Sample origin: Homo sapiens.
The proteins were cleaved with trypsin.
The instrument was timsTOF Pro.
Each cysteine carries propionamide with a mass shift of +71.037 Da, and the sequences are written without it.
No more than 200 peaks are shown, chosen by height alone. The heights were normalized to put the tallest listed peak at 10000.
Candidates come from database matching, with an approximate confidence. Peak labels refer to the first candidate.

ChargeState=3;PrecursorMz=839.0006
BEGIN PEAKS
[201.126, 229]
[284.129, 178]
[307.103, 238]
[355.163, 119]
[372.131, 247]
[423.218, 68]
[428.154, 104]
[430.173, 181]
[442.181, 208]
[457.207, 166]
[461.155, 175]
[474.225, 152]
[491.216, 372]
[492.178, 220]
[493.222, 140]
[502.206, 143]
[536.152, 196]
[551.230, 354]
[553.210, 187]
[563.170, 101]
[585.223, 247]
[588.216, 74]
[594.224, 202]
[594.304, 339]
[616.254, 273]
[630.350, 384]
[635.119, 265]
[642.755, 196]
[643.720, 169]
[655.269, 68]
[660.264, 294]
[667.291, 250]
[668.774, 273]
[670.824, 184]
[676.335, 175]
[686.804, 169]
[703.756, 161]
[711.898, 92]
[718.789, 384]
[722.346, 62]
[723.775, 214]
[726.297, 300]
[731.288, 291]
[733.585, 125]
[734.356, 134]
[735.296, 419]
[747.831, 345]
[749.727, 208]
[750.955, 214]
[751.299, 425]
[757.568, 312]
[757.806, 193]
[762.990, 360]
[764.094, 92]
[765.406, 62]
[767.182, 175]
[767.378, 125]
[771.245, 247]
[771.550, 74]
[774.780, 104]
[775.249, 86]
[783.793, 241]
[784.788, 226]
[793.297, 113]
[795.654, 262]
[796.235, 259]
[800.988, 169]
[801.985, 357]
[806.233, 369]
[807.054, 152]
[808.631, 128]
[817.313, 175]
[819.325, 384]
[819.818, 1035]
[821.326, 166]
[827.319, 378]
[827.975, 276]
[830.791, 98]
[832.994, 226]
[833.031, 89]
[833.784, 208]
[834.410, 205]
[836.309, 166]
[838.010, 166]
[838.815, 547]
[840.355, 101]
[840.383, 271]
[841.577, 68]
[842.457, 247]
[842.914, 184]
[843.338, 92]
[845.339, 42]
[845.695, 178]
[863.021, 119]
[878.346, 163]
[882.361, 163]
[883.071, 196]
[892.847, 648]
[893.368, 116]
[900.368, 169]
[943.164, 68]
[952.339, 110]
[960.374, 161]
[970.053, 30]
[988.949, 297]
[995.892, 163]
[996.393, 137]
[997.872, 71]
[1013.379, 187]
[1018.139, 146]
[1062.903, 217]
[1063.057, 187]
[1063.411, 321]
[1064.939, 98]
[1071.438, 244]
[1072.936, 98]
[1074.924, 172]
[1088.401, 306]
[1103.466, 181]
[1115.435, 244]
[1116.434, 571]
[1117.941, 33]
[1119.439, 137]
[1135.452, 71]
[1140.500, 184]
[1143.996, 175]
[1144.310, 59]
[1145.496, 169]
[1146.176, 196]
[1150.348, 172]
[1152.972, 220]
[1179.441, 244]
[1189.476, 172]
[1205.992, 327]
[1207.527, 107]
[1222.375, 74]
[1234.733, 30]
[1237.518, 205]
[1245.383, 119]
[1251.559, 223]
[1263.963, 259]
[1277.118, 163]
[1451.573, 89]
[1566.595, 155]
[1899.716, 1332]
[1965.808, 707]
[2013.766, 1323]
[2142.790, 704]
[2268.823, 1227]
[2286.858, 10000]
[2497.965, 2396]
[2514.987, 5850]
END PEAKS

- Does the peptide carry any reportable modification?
  None to report.

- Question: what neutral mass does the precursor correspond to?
  Take the m/z, subtract 1.00728, multiply what remains by 3, and you get 2513.980 Da.

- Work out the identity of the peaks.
  2286.858: y20; 1899.716: y16; 2013.766: y17; 2268.823: y20-H2O; 2142.790: y18; 892.847: y15 2+; 735.296: y6; 819.325: y14 2+; 491.216: y4; 1063.411: y18-NH3 2+; 726.297: y12 2+; 660.264: y11-NH3 2+; 731.288: b7; 616.254: b6; 668.774: y11 2+; 1115.435: y19 2+; 1179.441: b11; 783.793: y13 2+; 201.126: a2; 832.994: prec-H2O 3+; 1062.903: y18-H2O 2+; 817.313: b15 2+; 1189.476: y10-H2O; 878.346: b8; 882.361: y7; 1566.595: y13; 502.206: b5; 355.163: b4-H2O; 774.780: y13-H2O 2+; 1451.573: y12

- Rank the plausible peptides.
  1. DIGSENDFADDEHSTFEDNDSR | secure

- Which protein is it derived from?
  Sodium channel protein type 2 subunit alpha (SCN2A, Q99250), residues 586 to 607.